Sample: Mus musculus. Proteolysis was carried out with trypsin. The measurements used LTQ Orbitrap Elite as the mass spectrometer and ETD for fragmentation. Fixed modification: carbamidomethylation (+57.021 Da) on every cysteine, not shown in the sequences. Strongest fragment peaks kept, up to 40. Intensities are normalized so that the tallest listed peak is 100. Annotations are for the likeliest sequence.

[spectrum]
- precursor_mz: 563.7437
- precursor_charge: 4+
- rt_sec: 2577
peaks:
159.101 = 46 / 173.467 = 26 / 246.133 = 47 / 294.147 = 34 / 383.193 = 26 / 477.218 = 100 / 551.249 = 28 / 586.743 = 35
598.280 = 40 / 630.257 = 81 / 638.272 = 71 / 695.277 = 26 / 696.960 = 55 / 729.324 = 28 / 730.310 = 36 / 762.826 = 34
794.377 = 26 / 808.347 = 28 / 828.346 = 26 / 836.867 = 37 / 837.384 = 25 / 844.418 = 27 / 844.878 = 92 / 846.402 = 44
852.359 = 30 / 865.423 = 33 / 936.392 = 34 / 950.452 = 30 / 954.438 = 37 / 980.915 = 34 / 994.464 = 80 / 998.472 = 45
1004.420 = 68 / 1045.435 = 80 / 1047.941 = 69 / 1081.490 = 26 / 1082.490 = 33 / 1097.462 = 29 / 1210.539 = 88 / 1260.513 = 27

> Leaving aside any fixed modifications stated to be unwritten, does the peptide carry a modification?
No modification to report.

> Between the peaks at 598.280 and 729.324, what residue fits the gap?
The gap amounts to 131.044; the matching residue is methionine (M) at residue mass 131.040.

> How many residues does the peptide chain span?
Length: 19 residues.

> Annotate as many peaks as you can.
z1 +R at 159.101; z2 +S at 246.133; z3 +H at 383.193; z5 +NT at 598.280; z6 +M at 729.324; z10++ at 586.743; z11++ +S at 630.257; z14++ +RAE at 808.347; z18+++ at 696.960; c2 +FE at 294.147; c4 +EQ at 551.249; c6 +SR at 794.377; c7 +A at 865.423; c8 +E at 994.464; c9 +S at 1081.490; c10 +E at 1210.539; c13++ +CPG at 762.826; c14++ +M at 828.346; c17++ +NTH at 1004.420; c18++ +S at 1047.941; z11+H at 1260.513; c9 13C at 1082.490

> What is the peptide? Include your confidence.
{"FEEQSRAESECPGMNTHSR": "high"}

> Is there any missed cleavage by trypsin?
The peptide has 1, after R6.

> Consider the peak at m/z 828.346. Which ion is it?
Identity of m/z 828.346: c14++ - the first 14 residues (FEEQSRAESECPGM), charge 2+.

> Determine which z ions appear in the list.
z1, z2, z3, z5, z6, z10, z11, z14 and z18.

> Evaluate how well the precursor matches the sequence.
That is an error of +3.3 ppm, since the calculated m/z is 563.7418.